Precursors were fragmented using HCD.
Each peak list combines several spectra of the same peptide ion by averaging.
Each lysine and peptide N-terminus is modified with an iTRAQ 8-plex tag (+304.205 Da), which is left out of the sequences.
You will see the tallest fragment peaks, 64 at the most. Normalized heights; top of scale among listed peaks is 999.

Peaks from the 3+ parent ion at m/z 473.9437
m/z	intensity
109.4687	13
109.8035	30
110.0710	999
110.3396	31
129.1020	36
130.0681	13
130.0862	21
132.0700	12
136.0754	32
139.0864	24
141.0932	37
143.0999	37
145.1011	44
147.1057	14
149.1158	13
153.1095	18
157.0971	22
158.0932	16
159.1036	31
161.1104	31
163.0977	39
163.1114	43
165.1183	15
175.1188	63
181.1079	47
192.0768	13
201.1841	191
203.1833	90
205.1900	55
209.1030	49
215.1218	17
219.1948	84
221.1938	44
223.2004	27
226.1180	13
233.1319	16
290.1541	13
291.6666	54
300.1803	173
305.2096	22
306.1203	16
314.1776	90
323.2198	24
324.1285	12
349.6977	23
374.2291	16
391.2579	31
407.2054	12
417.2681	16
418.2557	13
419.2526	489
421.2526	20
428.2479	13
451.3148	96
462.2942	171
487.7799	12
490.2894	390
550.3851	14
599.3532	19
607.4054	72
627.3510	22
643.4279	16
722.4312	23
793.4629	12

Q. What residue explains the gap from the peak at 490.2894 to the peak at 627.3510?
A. That is a gap of 137.0616, so it matches histidine (H) (residue mass 137.0589).

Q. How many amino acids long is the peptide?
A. Residues: 8.

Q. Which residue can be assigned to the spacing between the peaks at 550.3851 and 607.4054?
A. It works out to 57.0203, which fits glycine (G) (residue mass 57.0215).

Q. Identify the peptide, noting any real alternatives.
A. NAHAN(+0.98)GVK - 0.99

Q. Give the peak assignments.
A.
y1 451.3148
y2 550.3851
y3 607.4054
y4 722.4312
y5 793.4629
b1 419.2526
b2 490.2894
b3 627.3510
b3^2+ 314.1776
b4^2+ 349.6977
b5^2+ 407.2054
a1 391.2579
a2 462.2942
a3 599.3532
int GV-28 129.1020
int GV 157.0971
int AH-28 181.1079
int AH 209.1030
int HAN(+0.98) 324.1285
immonium H 110.0710
cleaved tag 305.2096

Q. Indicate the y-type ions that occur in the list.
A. y1, y2, y3, y4 and y5.

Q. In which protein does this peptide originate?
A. Glycine dehydrogenase (decarboxylating) 1, mitochondrial (GLDP1, Q94B78), residues 302 to 309 (not unique: other genes encoding it, 1).